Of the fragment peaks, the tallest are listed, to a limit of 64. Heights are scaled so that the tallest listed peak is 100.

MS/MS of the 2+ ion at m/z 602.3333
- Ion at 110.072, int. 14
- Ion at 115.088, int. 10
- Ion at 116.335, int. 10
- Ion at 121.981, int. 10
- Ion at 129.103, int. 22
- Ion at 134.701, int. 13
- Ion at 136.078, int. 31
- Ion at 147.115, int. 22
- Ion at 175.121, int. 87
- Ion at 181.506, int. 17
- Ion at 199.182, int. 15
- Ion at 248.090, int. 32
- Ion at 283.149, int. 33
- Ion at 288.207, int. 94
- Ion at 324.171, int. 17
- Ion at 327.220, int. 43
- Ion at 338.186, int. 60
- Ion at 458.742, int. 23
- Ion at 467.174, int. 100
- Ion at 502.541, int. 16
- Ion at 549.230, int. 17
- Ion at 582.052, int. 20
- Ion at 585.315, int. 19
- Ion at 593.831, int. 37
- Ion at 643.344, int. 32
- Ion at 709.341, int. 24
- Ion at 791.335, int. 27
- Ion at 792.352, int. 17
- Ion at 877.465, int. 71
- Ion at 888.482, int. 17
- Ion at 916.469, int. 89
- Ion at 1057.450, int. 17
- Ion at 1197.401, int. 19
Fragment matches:
175.121 y1
288.207 y2
643.344 y5
877.465 y7
327.220 b3
916.469 b8
458.742 b8^2
888.482 a8
593.831 precursor-NH3^2
110.072 imm(H)
Hits:
1. GIRPHPEEIR [90%]
Mods: none; Chemical formula: C52H86N18O15; Calculated monoisotopic mass: 1202.6520 Da; Mass error: +0.0 ppm; Bond coverage: 4 of 9; Observed mass: 1202.652 Da; Residues the ladder does not order: G1-R3, P4-H5, P6-E8

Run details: The sample was obtained from Drosophila melanogaster. The study asks how the ER protein Gore-tex/Osiris23 (Gox) drives nanopore formation in Drosophila olfactory hair cuticle through ER-phagy and endocytosis. Affinity purification mass spectrometry of tagged Gox expressed in S2 cells was used to find interacting proteins, and a PTM analysis mapped Gox ubiquitination sites. Digestion of the proteins employed trypsin.